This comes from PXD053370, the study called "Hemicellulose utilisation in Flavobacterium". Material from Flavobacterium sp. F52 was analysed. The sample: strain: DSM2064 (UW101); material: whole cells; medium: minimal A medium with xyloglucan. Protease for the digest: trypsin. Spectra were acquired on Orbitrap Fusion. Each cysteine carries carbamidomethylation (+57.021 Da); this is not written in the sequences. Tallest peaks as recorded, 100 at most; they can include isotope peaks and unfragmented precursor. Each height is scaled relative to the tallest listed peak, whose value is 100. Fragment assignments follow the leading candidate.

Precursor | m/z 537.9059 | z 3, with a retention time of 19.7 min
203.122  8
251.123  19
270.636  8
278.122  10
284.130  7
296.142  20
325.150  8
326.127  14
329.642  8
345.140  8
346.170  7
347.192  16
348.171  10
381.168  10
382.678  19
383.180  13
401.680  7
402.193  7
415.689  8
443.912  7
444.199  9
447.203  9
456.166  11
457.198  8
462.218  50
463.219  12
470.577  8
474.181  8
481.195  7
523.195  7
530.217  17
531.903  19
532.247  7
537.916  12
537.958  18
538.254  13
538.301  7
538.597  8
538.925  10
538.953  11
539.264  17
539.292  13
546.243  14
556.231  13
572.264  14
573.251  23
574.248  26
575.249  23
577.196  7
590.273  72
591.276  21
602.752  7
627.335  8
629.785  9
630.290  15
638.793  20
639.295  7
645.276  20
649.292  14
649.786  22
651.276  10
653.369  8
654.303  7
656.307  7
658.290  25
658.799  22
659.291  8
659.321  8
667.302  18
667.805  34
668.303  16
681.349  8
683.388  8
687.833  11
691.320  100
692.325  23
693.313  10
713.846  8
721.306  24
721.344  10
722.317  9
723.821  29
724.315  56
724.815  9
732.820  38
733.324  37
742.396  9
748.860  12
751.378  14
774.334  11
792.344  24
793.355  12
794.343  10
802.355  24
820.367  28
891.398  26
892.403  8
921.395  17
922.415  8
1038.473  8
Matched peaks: {"347.192": "y3", "462.218": "y4", "590.273": "y5", "691.320": "y6", "346.170": "y6²⁺", "820.367": "y7", "891.398": "y8", "1038.473": "y9", "638.793": "y11²⁺", "667.302": "y12²⁺", "732.820": "y13²⁺", "574.248": "b5", "721.306": "b6", "792.344": "b7", "921.395": "b8", "444.199": "y4-H2O", "572.264": "y5-H2O", "573.251": "y5-NH3", "802.355": "y7-H2O", "401.680": "y7-H2O²⁺", "629.785": "y11-H2O²⁺", "630.290": "y11-NH3²⁺", "658.290": "y12-H2O²⁺", "723.821": "y13-H2O²⁺", "724.315": "y13-NH3²⁺", "556.231": "b5-H2O", "774.334": "b7-H2O", "251.123": "a2", "693.313": "a6", "531.903": "parent-H2O³⁺", "326.127": "int MGH", "345.140": "int TQD", "474.181": "int ETQD", "463.219": "y4 isotope", "591.276": "y5 isotope", "639.295": "y11²⁺ isotope", "692.325": "y6 isotope", "724.815": "y13-NH3²⁺ isotope", "733.324": "y13²⁺ isotope", "892.403": "y8 isotope"}
Sequences that fit:
1. FMGHTFAETQDEAK (99%)
Mods: none; Elemental formula: C70H102N18O24S; Error: -4.7 ppm; Explained intensity: 57%; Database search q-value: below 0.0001; Precursor neutral mass: 1610.696 Da